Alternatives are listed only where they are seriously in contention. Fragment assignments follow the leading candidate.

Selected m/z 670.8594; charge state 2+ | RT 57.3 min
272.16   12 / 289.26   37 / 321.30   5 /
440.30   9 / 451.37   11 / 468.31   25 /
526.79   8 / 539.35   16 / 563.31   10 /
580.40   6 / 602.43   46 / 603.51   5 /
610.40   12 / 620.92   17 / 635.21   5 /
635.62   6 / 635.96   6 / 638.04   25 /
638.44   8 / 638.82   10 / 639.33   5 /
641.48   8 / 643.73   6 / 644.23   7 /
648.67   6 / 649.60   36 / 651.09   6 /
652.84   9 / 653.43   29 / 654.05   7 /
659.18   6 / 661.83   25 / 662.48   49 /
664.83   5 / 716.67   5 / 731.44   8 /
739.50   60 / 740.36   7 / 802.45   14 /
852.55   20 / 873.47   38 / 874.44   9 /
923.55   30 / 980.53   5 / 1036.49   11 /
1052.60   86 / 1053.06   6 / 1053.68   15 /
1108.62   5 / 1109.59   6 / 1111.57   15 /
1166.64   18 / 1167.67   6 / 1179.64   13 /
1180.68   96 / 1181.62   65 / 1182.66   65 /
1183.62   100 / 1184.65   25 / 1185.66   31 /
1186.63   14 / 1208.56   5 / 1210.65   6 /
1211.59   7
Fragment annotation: b7 = 1052.60 | b4 = 739.50 | y5 = 602.43 | y8 = 873.47 | y2 = 289.26 | b6 = 923.55 | b1 = 468.31 | p-H2O^2 = 661.83 | b5 = 852.55 | b8 = 1166.64 | b2 = 539.35 | y7 = 802.45 | b3 = 610.40 | y2-NH3 = 272.16 | y8 13C = 874.44 | a1 = 440.30 | y6 = 731.44 | b4 13C = 740.36 | b8 13C = 1167.67 | y5 13C = 603.51
Ranking:
1) (tmtpro)-YAAELAENR - secure
Monoisotopic mass: 1339.7057 Da
Explained intensity: 38%
Protein's organism: Homo sapiens
Neutral mass: 1339.704 Da
Order not fixed by the main ion series: none

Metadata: Material from Homo sapiens was analysed. Sample details: material: cultured cells; extract: OOPS interface (RNA-bound proteins); mixed conditions: mesothelioma patient-derived cell lines 7T, 8T, 13T and healthy primary control cells. Digestion enzyme: trypsin. The spectra come from Orbitrap Fusion Lumos, and fragmentation was by CID. The fragment scans are low resolution (about ±0.5 m/z).